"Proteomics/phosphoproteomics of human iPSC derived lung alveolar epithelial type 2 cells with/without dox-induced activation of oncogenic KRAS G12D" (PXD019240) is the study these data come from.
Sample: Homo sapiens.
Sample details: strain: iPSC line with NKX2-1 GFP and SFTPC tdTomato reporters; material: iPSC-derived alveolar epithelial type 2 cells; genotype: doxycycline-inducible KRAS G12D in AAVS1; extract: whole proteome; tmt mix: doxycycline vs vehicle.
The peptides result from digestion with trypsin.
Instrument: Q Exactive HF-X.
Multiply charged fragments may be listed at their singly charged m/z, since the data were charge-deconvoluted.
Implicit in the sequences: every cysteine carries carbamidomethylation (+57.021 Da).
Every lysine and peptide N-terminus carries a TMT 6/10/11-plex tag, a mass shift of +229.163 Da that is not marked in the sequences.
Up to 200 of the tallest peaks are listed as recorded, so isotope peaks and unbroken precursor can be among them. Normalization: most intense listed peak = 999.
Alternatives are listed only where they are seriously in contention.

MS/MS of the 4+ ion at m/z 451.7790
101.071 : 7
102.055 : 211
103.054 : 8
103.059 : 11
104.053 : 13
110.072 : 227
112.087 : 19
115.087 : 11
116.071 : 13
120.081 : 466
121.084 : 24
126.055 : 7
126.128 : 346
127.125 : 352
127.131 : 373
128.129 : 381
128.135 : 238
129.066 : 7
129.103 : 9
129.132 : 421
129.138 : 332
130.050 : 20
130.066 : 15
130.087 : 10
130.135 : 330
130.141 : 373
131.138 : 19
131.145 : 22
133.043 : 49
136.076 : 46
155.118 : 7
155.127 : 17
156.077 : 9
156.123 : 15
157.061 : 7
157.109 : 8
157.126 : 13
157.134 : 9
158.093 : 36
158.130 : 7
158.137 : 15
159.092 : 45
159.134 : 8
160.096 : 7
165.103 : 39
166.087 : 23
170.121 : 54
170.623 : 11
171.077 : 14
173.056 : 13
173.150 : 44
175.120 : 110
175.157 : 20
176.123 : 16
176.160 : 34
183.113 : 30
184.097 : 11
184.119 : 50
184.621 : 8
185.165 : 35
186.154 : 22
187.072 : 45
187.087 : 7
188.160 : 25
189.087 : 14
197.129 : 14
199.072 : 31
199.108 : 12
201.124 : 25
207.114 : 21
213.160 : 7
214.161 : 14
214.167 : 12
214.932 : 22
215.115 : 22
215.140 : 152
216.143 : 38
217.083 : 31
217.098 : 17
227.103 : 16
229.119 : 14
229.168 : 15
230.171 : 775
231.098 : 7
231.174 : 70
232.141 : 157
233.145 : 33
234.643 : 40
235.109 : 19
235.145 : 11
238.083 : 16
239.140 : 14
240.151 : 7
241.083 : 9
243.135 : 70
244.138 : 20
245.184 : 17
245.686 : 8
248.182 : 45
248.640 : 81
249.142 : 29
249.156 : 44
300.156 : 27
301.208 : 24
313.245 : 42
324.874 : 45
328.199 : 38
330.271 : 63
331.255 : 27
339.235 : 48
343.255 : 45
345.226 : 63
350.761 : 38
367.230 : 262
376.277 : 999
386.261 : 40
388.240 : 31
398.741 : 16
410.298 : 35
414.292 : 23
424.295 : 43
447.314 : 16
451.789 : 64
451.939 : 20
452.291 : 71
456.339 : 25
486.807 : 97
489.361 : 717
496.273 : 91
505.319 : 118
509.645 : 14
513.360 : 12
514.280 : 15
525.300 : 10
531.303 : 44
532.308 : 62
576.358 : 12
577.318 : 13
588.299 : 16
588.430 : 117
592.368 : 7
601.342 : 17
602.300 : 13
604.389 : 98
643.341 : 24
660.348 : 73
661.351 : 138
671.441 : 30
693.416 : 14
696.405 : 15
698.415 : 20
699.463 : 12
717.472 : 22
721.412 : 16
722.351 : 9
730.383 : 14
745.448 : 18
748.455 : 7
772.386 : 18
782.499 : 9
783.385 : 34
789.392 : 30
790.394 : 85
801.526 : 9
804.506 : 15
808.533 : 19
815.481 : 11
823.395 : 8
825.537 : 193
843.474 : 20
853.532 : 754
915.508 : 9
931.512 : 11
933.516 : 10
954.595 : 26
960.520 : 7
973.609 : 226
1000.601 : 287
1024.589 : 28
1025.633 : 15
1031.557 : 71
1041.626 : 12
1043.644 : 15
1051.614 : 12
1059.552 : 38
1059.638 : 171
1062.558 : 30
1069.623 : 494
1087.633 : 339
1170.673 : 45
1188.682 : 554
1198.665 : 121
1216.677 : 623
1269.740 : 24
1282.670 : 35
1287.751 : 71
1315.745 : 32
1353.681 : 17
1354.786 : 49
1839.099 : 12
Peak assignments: [(376.277, "y1"), (489.361, "y2"), (245.184, "y2(2+)"), (588.430, "y3"), (717.472, "y4"), (804.506, "y5"), (367.230, "b1"), (184.119, "b1(2+)"), (496.273, "b2"), (248.640, "b2(2+)"), (853.532, "b3"), (1000.601, "b4"), (1087.633, "b5"), (1216.677, "b6"), (1315.745, "b7"), (699.463, "y4-18"), (1069.623, "b5-18"), (1198.665, "b6-18"), (339.235, "a1"), (825.537, "a3"), (1059.638, "a5"), (1188.682, "a6"), (1287.751, "a7"), (185.165, "int VL-28"), (189.087, "int SE-28"), (199.072, "int SE-18"), (201.124, "int EV-28"), (207.114, "int FS-28"), (213.160, "int VL"), (217.083, "int SE"), (217.098, "int FS-18"), (229.119, "int EV"), (235.109, "int FS"), (592.368, "int KFS"), (721.412, "int EKFS"), (102.055, "E immonium"), (110.072, "H immonium"), (120.081, "F immonium"), (230.171, "intact tag"), (126.128, "reporter"), (127.125, "reporter"), (127.131, "reporter"), (128.129, "reporter"), (128.135, "reporter"), (129.132, "reporter"), (129.138, "reporter"), (130.135, "reporter"), (130.141, "reporter"), (131.138, "reporter"), (131.145, "reporter"), (103.059, "E immonium 13C"), (121.084, "F immonium 13C"), (184.621, "b1(2+) 13C"), (231.174, "intact tag 13C"), (245.686, "y2(2+) 13C"), (249.142, "b2(2+) 13C")]
Interpretation: HEKFSEVLK (secure)
Modified residues: only the fixed ones | Elemental formula: C75[13C]12H141N16[15N]3O21 | Monoisotopic mass: 1803.0863 Da | Bond coverage: 8 of 8 | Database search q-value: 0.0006 | Source protein: Creatine kinase B-type (CKB, P12277) | Position in protein: 305-313 | Species: Homo sapiens | Residues the ladder does not order: none